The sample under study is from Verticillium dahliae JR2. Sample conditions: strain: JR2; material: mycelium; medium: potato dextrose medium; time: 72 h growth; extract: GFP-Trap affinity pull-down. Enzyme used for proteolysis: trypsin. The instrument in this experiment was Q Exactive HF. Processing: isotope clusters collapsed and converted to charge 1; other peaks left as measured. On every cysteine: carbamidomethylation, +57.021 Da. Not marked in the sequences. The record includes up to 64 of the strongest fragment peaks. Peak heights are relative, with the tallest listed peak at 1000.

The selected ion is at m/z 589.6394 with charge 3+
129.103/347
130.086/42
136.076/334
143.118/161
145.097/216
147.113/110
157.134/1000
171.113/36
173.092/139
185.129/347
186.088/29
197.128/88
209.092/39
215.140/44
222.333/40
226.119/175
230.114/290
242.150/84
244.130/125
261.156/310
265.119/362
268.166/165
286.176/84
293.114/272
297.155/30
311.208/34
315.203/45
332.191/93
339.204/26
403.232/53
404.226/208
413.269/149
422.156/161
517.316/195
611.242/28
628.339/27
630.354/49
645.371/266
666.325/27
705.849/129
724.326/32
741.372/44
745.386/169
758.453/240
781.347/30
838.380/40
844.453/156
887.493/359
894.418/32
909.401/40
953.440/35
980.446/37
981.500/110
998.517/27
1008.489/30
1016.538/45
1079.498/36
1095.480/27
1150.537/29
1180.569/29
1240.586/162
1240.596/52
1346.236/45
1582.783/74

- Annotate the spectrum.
  147.113	y1
261.156	y2
332.191	y3
403.232	y4
630.354	y6
745.386	y7
844.453	y8
1240.596	y12
705.849	y14++
741.372	y15++
1582.783	y16
185.129	b2
286.176	b3
129.103	y1-H2O
130.086	y1-NH3
244.130	y2-NH3
268.166	b3-H2O
339.204	b4-H2O
157.134	a2
230.114	int. TAG
242.150	int. AGI

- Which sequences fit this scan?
  AITAGIGSDHVDLNAANK
Conf.: near certain, 99%